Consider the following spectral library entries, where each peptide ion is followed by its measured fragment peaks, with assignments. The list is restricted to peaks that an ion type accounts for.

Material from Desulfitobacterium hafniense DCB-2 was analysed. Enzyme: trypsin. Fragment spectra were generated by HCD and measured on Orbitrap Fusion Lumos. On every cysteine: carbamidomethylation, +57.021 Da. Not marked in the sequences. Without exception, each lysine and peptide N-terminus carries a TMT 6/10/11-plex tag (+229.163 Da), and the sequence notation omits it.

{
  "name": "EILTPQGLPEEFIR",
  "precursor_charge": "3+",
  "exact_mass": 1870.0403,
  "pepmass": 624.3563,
  "masses": [120.081,158.093,175.120,186.088,198.124,199.108,226.119,227.103,230.171,259.093,271.177,277.119,283.141,288.204,331.219,356.147,359.214,395.710,406.162,418.246,435.273,444.304,472.299,503.216,557.388,564.316,585.383,616.300,658.436,668.421,675.348,686.431,693.359,773.386,790.411,903.496,911.542,960.517,968.564,1071.552,1088.575,1185.629,1186.631],
  "heights": [0.027,0.033,0.163,0.028,0.056,0.097,0.244,0.132,0.099,0.024,0.049,0.025,0.259,0.030,0.071,0.174,0.322,0.075,0.022,0.034,0.115,0.111,0.463,0.109,0.073,0.214,0.593,0.025,0.076,0.217,0.024,0.805,0.158,0.065,1.000,0.044,0.056,0.285,0.167,0.066,0.050,0.056,0.059],
  "label": ["F immonium","y_1-NH3","y_1","internal-QG","internal-PQ-CO","internal-TP","internal-PQ","internal-PE","whole tag","internal-EE","y_2-NH3","internal-EF","internal-PQG","y_2","a_1","internal-PEE","b_1","y_6 2+","internal-EEF","y_3-NH3","y_3","a_2","b_2","internal-PEEF","a_3","y_4","b_3","internal-PEEFI","a_4","b_4-H2O","y_5-H2O","b_4","y_5","y_6-NH3","y_6","y_7","b_6","y_8","b_7","y_9-NH3","y_9","y_10","y_10 isotope"]
}
Confidence: near certain, 99%